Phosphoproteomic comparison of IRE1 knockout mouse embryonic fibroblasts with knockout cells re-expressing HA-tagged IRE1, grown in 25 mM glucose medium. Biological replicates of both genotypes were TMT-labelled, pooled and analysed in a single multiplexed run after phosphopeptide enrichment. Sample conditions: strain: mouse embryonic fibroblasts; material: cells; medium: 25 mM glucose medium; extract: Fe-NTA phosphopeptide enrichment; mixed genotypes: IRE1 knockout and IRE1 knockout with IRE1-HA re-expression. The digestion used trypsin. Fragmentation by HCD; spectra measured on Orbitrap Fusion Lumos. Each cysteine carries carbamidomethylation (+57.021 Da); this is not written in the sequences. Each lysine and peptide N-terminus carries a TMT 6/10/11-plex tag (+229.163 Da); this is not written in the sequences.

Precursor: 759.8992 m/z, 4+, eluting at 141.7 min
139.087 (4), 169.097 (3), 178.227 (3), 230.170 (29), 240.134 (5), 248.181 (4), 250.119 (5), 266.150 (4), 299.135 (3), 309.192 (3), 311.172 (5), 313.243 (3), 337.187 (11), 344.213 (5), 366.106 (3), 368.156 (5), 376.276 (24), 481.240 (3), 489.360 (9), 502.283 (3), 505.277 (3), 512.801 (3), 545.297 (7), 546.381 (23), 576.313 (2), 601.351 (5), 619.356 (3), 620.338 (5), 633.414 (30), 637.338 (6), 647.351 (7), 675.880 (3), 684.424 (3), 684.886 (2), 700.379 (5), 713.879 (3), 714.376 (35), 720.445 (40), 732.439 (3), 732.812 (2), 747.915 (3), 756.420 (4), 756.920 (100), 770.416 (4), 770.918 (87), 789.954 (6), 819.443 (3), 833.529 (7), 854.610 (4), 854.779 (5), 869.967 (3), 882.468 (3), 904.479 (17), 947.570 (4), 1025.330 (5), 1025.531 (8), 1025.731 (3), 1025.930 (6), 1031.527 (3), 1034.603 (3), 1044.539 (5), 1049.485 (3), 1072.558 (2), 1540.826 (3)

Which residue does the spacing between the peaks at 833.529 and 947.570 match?
The residue mass of asparagine (N) is 114.043, which matches the gap of 114.041.

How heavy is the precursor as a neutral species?
3035.568 Da, found by subtracting 1.00728 from the m/z and multiplying the difference by 4.

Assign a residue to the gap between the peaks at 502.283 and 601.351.
The distance between the peaks is 99.068, which fits the residue mass of valine (V), 99.068.

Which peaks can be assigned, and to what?
y1 +K (376.276), y2 +L (489.360), y3 +G (546.381), y4 +S (633.414), y5 +S (720.445), y6 +L (833.529), y7 +N (947.570), y8 +S (1034.603), y15^2+ (882.468), b1 +N (344.213), b3 +TG (502.283), b4 +V (601.351), b9^2+ (545.297), b11^2+ +PS (637.338), b13^2+ +PG (714.376), b14 +I (1540.826), b14^2+ (770.918), b15^2+ +P (819.443), b16^2+ +T (869.967), b9-NH3 (1072.558), b17-H3PO4^2+ (904.479), int PSN (299.135), int PTS[+79.9663] (366.106), tag ion (230.170)

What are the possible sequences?
1. NTGVSSASRPSPGIPTS[+79.9663]PSNLSSGLK 95%

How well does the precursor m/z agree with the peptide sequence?
theoretical_mz=759.8996; error=-0.6 ppm.

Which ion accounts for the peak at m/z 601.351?
m/z 601.351 is labelled b4, which refers to the first 4 residues (NTGV), charge 1+.

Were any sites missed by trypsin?
None present.

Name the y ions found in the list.
y1, y2, y3, y4, y5, y6, y7, y8 and y15.